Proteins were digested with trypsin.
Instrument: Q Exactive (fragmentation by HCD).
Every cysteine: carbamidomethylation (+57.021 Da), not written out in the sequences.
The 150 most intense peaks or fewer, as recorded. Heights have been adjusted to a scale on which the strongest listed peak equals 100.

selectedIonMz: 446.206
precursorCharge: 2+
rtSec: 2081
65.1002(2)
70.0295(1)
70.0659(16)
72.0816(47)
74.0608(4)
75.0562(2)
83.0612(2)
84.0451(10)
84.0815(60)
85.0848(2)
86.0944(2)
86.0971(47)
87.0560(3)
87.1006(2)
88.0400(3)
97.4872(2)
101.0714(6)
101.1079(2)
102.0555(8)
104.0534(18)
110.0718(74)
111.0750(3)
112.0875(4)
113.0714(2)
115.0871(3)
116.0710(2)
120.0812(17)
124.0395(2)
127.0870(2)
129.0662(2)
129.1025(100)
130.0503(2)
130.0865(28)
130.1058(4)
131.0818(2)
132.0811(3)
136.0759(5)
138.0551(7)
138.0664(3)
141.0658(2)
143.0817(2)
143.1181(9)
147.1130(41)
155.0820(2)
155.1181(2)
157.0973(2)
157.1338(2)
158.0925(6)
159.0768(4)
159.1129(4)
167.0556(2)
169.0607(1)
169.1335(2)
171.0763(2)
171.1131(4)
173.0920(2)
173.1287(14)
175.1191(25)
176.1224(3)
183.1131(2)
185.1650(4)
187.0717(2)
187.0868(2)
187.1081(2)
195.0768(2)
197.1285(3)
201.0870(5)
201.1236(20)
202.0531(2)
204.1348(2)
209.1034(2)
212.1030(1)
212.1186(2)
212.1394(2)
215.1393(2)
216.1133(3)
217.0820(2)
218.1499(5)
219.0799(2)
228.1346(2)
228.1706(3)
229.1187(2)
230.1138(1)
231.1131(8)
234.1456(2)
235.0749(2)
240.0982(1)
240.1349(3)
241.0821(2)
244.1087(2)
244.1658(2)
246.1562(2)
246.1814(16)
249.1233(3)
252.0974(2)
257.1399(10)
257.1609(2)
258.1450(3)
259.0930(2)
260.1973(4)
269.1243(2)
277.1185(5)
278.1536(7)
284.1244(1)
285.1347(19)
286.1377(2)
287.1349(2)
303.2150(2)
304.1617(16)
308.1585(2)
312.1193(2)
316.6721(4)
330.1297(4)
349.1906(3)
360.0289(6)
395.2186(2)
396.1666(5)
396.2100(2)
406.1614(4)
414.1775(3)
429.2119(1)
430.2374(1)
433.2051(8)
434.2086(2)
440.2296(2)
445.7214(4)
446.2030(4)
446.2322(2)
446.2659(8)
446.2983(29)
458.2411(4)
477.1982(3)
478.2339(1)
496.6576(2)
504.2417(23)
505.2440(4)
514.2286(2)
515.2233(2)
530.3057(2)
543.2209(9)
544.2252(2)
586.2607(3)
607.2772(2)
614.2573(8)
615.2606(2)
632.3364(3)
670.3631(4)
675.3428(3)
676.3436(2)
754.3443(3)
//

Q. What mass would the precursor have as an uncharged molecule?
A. 890.397 Da, from (m/z − 1.00728) × 2.

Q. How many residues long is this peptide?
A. 7 residues.

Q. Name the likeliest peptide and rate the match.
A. HFEEAMK
Assignment confidence: almost certain
Runners-up: none in contention

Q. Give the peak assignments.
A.
m/z 84.05: imm. E-H2O
m/z 84.08: imm. K-NH3
m/z 85.08: imm. K-NH3 M+1
m/z 101.11: imm. K
m/z 102.06: imm. E
m/z 104.05: imm. M
m/z 110.07: imm. H
m/z 111.08: imm. H M+1
m/z 120.08: imm. F
m/z 129.10: y1-H2O
m/z 130.09: y1-NH3
m/z 130.11: y1-H2O M+1
m/z 147.11: y1
m/z 257.14: a2
m/z 258.15: a2 M+1
m/z 278.15: y2
m/z 285.13: b2
m/z 286.14: b2 M+1
m/z 312.12: internal-EEA-H2O
m/z 330.13: internal-EEA
m/z 349.19: y3
m/z 396.17: b3-H2O
m/z 406.16: internal-FEE
m/z 414.18: b3
m/z 446.20: prec^2
m/z 477.20: internal-FEEA
m/z 478.23: y4
m/z 515.22: a4
m/z 543.22: b4
m/z 544.23: b4 M+1
m/z 586.26: a5
m/z 607.28: y5
m/z 614.26: b5
m/z 615.26: b5 M+1
m/z 754.34: y6

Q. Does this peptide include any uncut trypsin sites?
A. The peptide contains none.

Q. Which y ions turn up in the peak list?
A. y1, y2, y3, y4, y5 and y6.

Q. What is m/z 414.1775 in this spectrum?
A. The signal at m/z 414.1775 is annotated b3: the first 3 residues (HFE), charge 1+.